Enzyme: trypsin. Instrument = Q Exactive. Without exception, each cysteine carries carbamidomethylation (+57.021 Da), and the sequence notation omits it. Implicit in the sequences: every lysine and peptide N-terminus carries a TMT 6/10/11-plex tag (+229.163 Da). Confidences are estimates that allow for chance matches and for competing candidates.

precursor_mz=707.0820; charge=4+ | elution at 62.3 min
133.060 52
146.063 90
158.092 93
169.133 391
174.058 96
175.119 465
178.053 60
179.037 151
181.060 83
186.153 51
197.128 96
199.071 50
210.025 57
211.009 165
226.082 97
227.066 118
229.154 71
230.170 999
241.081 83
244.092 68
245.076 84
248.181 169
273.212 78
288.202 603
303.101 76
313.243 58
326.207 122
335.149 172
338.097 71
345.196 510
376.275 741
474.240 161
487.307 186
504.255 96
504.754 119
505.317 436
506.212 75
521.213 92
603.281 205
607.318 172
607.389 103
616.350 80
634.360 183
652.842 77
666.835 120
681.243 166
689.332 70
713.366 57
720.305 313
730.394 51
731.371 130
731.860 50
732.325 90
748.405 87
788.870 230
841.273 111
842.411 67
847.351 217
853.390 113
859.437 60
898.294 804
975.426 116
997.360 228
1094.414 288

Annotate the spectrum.
y1 at 376.275 | y2 at 505.317 | y3 at 634.360 | y4 at 748.405 | b1 at 345.196 | b2 at 474.240 | b3 at 603.281 | b4 at 732.325 | b5 at 847.351 | b7(2+) at 666.835 | b9(2+) at 788.870 | b10(2+) at 853.390 | y2-H2O at 487.307 | y3-H2O at 616.350 | y4-H2O at 730.394 | y5-NH3 at 859.437 | internal-KEDE at 731.371 | intact tag at 230.170

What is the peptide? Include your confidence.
{"N(+0.98)EEEDQKEDEEDQNEEK": "99%"}

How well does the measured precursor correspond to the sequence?
A theoretical m/z of 707.0817 puts the error at +0.4 ppm.

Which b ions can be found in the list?
b1, b2, b3, b4, b5, b7, b9 and b10.

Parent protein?
High mobility group nucleosome-binding domain-containing protein 5 (HMGN5, P82970), residues 125 to 141.

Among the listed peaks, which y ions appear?
y1, y2, y3 and y4.